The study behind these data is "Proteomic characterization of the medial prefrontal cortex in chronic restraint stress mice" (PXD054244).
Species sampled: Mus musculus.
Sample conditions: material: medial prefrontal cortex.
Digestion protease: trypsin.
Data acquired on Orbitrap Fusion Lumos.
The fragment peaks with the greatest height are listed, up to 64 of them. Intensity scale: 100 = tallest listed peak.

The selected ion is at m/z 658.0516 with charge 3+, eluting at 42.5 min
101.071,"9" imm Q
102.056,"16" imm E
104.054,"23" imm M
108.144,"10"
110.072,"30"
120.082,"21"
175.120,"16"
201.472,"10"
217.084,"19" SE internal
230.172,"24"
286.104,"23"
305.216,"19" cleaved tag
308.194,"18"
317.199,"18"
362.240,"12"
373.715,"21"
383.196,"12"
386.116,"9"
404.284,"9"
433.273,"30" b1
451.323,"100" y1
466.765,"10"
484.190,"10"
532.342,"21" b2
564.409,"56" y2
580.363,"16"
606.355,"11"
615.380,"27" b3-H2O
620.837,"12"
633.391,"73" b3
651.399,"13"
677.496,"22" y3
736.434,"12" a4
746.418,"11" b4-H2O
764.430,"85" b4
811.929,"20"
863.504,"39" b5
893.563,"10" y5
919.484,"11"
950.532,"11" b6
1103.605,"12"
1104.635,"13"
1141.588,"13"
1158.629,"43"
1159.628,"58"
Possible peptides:
1. (+304.21)-QVTMVSESEILK(+304.21) - very high, 99%
PTMs: a TMTpro tag on the N-terminus and a TMTpro tag on K12; Matched intensity: 55%; Cleavages seen: 10 of 11; Species: Mus musculus